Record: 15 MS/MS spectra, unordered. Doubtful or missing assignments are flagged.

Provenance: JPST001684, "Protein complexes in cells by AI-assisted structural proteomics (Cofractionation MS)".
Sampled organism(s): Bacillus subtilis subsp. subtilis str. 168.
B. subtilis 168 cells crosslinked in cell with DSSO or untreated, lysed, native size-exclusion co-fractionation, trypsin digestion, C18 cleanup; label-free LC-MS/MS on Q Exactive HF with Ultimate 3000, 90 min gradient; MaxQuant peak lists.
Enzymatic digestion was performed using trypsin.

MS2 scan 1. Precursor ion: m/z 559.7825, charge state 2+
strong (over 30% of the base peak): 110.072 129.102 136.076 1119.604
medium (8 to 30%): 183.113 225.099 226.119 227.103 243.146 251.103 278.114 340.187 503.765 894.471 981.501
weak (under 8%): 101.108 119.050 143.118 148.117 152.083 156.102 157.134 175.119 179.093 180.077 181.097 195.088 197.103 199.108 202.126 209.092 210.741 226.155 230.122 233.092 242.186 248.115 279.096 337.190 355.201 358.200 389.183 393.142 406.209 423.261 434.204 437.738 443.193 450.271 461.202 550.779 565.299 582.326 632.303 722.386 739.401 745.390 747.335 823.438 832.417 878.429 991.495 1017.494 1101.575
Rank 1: HSATSALFER
Confidence: 0.99
Competing matches: none
PTMs: none; Monoisotopic mass: 1117.5516 Da; Error: -1.0 ppm; Intensity explained: 20%; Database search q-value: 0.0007
Peak labels:
110.07  imm. H
175.12  y1
197.10  a2
225.10  b2
434.20  y3-17
550.78  parent-18(2+)
722.39  y6
823.44  y7
894.47  y8
981.50  y9

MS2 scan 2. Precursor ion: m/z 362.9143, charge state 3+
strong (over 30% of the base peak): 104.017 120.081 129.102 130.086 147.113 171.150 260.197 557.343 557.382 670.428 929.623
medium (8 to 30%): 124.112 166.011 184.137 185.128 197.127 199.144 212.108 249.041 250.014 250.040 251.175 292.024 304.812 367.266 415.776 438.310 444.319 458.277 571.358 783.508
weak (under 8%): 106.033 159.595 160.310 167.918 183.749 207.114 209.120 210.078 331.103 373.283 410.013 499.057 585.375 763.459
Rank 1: KKSTVVALLK
Confidence: 0.98
Competing matches: none
PTMs: none; Monoisotopic mass: 1085.7172 Da; Error: +3.5 ppm; Intensity explained: 37%; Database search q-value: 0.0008
Peak labels:
129.10  b2(2+)
130.09  y1-17
147.11  y1
260.20  y2
373.28  y3
415.78  y8(2+)
444.32  y4

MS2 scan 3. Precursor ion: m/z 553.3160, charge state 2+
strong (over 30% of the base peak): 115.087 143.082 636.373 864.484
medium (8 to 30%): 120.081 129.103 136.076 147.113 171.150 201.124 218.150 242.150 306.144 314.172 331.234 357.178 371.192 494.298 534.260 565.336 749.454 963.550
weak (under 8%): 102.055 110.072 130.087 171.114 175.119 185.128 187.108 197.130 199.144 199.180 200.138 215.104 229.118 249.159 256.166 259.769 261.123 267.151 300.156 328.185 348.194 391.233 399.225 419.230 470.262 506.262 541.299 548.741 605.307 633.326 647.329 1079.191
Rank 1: GAIVGVYDLAK
Confidence: 0.90
Competing matches: none
PTMs: none; Monoisotopic mass: 1104.6179 Da; Error: -0.4 ppm; Intensity explained: 22%; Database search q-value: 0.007
Peak labels:
129.10  y1-18
130.09  y1-17
136.08  imm. Y
147.11  y1
200.14  y2-18
201.12  y2-17
218.15  y2
242.15  b3
331.23  y3
864.48  y8

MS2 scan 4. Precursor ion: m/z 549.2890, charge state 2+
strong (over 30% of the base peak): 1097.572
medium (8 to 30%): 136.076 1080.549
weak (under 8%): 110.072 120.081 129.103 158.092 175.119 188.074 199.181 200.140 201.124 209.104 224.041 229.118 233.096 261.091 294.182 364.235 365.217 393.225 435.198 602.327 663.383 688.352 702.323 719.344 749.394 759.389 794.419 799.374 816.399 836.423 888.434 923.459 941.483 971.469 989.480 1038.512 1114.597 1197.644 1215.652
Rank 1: RYDLFVER
Confidence: 0.90
Competing matches: none
PTMs: none; Monoisotopic mass: 1096.5665 Da; Error: -2.8 ppm; Intensity explained: 59%; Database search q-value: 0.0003
Peak labels:
120.08  imm. F
136.08  imm. Y
158.09  y1-17
175.12  y1
435.20  b3
663.38  y5
794.42  b6
923.46  b7
941.48  y7
1097.57  parent

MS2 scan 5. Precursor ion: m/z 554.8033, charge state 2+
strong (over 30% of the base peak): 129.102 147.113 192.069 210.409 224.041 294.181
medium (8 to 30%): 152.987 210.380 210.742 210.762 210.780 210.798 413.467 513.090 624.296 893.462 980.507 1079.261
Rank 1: KSAVVSAGDFK
Confidence: 0.99
Competing matches: none
PTMs: none; Monoisotopic mass: 1107.5924 Da; Error: -0.3 ppm; Intensity explained: 42%; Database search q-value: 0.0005
Peak labels:
129.10  y1-18
147.11  y1
294.18  y2
624.30  y6
893.46  y9
980.51  y10

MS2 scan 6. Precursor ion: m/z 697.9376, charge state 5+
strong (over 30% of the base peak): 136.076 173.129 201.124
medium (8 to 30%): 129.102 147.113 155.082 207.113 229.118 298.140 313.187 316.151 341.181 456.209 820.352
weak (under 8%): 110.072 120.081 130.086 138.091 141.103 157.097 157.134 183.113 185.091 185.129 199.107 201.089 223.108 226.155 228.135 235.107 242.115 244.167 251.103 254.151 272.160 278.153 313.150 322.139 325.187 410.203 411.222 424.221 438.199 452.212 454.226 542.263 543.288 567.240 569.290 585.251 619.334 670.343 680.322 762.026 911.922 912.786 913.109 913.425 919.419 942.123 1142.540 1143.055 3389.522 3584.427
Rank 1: DLSLAYSPGVAEPC[+71.0371]KDIHEDINKVYDYTMK
Confidence: 0.90
Competing matches: none
Peak labels:
110.07  imm. H
129.10  y1-18
130.09  y1-17
136.08  imm. Y
147.11  y1
155.08  internal-PG
157.10  internal-GV
157.13  internal-LA-28
185.09  internal-SP
185.13  internal-LA
201.09  internal-AE
201.12  a2
207.11  internal-AY-28
223.11  internal-YS-28
228.14  internal-IN
229.12  b2
235.11  internal-AY
242.12  internal-SPG
251.10  internal-YS
254.15  internal-PGV
272.16  internal-SLA
278.15  y2
298.14  b3-18
316.15  b3
322.14  internal-AYS
325.19  internal-PGVA
341.18  internal-SPGV
411.22  b4-18
454.23  internal-PGVAE
542.26  y4
820.35  y6
919.42  y7

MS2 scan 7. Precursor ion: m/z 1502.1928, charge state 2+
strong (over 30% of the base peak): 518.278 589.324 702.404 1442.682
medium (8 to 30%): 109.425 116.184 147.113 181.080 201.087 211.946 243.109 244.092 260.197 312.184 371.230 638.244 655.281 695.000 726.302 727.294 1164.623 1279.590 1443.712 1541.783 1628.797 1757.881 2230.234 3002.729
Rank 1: EAAGNETAEQM[+15.9949]VQSVYDDFTVIAEELK
Confidence: 0.90
Competing matches: none
PTMs: oxidation on M11; Monoisotopic mass: 3002.3703 Da; Error: +0.3 ppm; Intensity explained: 72%; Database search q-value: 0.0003
Peak labels:
147.11  y1
201.09  b2
243.11  internal-AGN
244.09  internal-NE
260.20  y2
371.23  y3-18
518.28  y4
589.32  y5
702.40  y6
726.30  b8-18
727.29  b8-17
1164.62  y10
1442.68  y12
1541.78  y13
1628.80  y14

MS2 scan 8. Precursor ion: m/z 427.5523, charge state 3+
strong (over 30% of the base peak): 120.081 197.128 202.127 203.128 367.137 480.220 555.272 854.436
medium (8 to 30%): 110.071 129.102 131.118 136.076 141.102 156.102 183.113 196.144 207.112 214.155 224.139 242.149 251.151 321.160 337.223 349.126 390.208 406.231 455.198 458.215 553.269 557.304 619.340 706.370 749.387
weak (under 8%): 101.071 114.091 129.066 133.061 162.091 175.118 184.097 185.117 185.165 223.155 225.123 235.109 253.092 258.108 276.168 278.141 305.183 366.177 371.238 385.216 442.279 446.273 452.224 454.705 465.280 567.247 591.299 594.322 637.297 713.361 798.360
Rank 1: QILQENPHC[+71.0371]K
Confidence: 0.90
Competing matches: none
Peak labels:
101.07  a1
110.07  imm. H
129.10  y1-18
214.16  a2
224.14  b2-18
225.12  b2-17
242.15  b2
278.14  y4(2+)
321.16  y2
337.22  b3-18
454.71  y7-18(2+)
455.20  y7-17(2+)
458.22  y3
465.28  b4-18
555.27  y4
594.32  b5-18
798.36  y6

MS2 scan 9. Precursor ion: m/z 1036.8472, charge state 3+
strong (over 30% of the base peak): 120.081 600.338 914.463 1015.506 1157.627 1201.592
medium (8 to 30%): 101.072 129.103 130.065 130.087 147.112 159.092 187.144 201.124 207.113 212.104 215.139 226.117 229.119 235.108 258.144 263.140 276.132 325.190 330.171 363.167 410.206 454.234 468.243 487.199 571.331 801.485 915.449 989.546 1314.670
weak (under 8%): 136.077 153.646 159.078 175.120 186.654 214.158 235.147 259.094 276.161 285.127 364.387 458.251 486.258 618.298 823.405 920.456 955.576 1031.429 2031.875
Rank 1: TLDGVGMFVEQAALSFQLWTGQEPNIEK
Confidence: 0.90
Competing matches: none
PTMs: none; Monoisotopic mass: 3107.5274 Da; Error: -2.4 ppm; Intensity explained: 72%; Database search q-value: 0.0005
Peak labels:
101.07  imm. Q
120.08  imm. F
129.10  y1-18
130.09  y1-17
147.11  y1
159.08  internal-TG
159.09  imm. W
187.14  a2
201.12  internal-LS
207.11  internal-SF-28
212.10  internal-PN
215.14  b2
229.12  internal-LD
235.11  internal-SF
258.14  y2-18
276.16  y2
325.19  internal-PNI
330.17  b3
363.17  internal-SFQ
454.23  internal-EPNI
468.24  b5-18
486.26  b5
600.34  y5
914.46  y8
920.46  b9
1015.51  y9
1201.59  y10
1314.67  y11

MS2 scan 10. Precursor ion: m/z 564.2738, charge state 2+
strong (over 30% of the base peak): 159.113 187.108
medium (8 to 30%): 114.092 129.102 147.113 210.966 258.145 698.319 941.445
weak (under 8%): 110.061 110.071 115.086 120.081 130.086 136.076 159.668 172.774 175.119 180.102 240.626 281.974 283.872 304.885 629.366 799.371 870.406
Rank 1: SVAATC[+71.0371]DYVK
Confidence: 0.90
Competing matches: none
Peak labels:
129.10  y1-18
130.09  y1-17
136.08  imm. Y
147.11  y1
159.11  a2
187.11  b2
258.15  b3
698.32  y5
799.37  y6
870.41  y7
941.45  y8

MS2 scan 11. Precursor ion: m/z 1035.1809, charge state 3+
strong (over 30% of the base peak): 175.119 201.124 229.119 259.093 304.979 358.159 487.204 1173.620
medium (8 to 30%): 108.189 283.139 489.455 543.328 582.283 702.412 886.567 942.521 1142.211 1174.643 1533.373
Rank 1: DIEELC[+71.0371]PNAWLVNFTNPAGM[+15.9949]VTEALLR
Confidence: 0.60
Competing matches: none
Peak labels:
175.12  y1
201.12  a2
229.12  b2
259.09  internal-EE
283.14  internal-PNA
358.16  b3
487.20  b4
582.28  b5-18
702.41  y6
1173.62  y11

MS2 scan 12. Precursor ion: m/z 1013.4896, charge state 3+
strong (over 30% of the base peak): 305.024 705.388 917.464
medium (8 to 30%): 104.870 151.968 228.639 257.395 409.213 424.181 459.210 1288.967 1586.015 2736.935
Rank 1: VTEEVIYSPADGTVMDLSDVPDPVFSQK
Confidence: 0.60
Competing matches: none
Peak labels:
459.21  b4
705.39  y6
917.46  y8

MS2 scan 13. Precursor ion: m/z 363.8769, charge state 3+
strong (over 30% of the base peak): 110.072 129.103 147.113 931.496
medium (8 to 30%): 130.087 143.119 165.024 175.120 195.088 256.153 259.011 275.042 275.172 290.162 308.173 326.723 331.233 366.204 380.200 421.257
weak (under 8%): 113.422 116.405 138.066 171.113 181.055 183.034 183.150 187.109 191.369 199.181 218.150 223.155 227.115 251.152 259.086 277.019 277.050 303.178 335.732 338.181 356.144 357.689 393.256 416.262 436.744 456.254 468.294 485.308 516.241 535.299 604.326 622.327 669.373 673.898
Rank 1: HGILNSHLAK
Confidence: 0.99
Competing matches: none
PTMs: none; Monoisotopic mass: 1088.6091 Da; Error: -0.2 ppm; Intensity explained: 59%; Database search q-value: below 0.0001
Peak labels:
110.07  imm. H
129.10  y1-18
130.09  y1-17
143.12  internal-GI-28
147.11  y1
171.11  internal-GI
195.09  b2
218.15  y2
223.16  internal-HL-28
251.15  internal-HL
290.16  b3-18
308.17  b3
331.23  y3
338.18  internal-SHL
380.20  b7(2+)
421.26  b4
436.74  b8(2+)
468.29  y4
535.30  b5
604.33  b6-18
622.33  b6
669.37  y6

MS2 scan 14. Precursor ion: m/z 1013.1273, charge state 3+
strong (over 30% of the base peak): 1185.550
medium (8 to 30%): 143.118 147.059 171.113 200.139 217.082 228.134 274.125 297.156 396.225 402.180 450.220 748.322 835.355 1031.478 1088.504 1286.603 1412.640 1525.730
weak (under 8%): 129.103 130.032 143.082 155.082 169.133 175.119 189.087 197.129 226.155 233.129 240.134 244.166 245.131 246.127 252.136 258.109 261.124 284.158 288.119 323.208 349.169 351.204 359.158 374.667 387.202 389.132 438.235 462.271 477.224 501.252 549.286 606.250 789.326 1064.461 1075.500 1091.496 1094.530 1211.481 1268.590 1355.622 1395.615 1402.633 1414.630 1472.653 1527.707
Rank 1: AVSEGDTEFQM[+15.9949]LAVAADTPGPVSPC[+71.0371]GAC[+71.0371]R
Confidence: 0.90
Competing matches: none
Peak labels:
143.08  internal-AA
143.12  a2
155.08  internal-PG
169.13  internal-PV-28
171.11  b2
175.12  y1
189.09  internal-SE-28
197.13  internal-PV
217.08  internal-SE
240.13  b3-18
252.14  internal-PGP
258.11  internal-AAD
284.16  internal-PVS
288.12  internal-ADT
349.17  y2
351.20  internal-PGPV
359.16  internal-AADT
374.67  y6(2+)
389.13  internal-SEGD
438.24  internal-PGPVS
477.22  y4
748.32  y6
789.33  b8
835.36  y7
1031.48  y9
1064.46  b10
1088.50  y10
1185.55  y11
1211.48  b11
1268.59  y12-18
1286.60  y12
1395.62  b13
1472.65  y14

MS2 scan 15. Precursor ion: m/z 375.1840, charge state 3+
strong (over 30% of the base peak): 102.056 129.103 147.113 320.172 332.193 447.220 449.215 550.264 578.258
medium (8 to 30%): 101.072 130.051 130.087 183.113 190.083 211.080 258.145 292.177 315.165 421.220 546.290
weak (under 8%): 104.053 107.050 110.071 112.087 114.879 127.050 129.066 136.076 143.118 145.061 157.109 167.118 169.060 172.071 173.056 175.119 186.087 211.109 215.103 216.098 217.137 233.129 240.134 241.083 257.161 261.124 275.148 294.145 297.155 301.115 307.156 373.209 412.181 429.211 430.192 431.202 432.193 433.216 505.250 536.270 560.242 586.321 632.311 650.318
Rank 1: RYEEVDGQK
Confidence: 0.99
Competing matches: none
PTMs: none; Monoisotopic mass: 1122.5306 Da; Error: -0.3 ppm; Intensity explained: 81%; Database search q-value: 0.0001
Peak labels:
101.07  imm. Q
102.06  imm. E
112.09  imm. R-17
129.10  y1-18
130.09  y1-17
136.08  imm. Y
145.06  internal-DG-28
147.11  y1
173.06  internal-DG
186.09  internal-GQ
215.10  internal-VD
257.16  y2-18
258.15  y2-17
292.18  a2
301.12  internal-DGQ
315.17  y3-17
320.17  b2
332.19  y3
421.22  a3
429.21  y4-18
430.19  y4-17
431.20  b3-18
432.19  b3-17
447.22  y4
449.22  b3
546.29  y5
550.26  a4
560.24  b4-18
578.26  b4